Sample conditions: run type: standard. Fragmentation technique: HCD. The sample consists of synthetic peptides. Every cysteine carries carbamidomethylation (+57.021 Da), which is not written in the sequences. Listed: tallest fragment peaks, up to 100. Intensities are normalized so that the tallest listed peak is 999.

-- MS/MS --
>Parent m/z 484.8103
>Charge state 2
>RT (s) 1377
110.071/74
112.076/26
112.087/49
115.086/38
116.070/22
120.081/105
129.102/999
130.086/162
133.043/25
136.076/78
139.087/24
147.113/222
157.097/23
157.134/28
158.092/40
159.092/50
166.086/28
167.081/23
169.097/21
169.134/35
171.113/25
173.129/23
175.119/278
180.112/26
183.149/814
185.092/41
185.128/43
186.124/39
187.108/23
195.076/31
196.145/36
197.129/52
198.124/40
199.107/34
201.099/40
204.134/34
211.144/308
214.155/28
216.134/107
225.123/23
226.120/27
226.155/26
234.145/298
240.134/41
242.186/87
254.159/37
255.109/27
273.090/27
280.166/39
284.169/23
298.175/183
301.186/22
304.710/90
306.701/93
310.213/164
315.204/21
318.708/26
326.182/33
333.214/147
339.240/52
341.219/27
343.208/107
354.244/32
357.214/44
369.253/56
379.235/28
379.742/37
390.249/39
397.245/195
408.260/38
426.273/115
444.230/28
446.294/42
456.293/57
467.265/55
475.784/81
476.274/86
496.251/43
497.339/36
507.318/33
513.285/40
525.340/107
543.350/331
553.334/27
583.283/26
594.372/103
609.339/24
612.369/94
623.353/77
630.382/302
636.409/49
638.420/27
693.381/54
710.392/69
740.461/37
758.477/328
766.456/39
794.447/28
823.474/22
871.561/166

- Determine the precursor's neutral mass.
  Multiplying (m/z − 1.00728) by 2 gives a neutral mass of 967.606 Da.

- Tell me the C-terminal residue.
  Lysine (K)

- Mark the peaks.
  147.11  y1 +K
234.15  y2 +S
333.21  y3 +V
446.29  y4 +L
543.35  y5 +P
630.38  y6 +S
758.48  y7 +K
379.74  y7++
871.56  y8 +L
211.14  b2 +PL
339.24  b3 +K
426.27  b4 +S
636.41  b6 +PL
318.71  b6++
129.10  y1-H2O
130.09  y1-NH3
216.13  y2-H2O
315.20  y3-H2O
525.34  y5-H2O
612.37  y6-H2O
740.46  y7-H2O
408.26  b4-H2O
183.15  a2
157.10  internal SP-CO
167.08  internal SP-H2O
169.10  internal VS-H2O
185.09  internal SP
187.11  internal VS
242.19  internal LK
280.17  internal SPL-H2O
298.18  internal SPL
310.21  internal PLV
397.25  internal SPLV

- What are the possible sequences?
  * PLKSPLVSK (99%)

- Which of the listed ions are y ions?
  y1, y2, y3, y4, y5, y6, y7 and y8.

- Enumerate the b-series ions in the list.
  b2, b3, b4 and b6.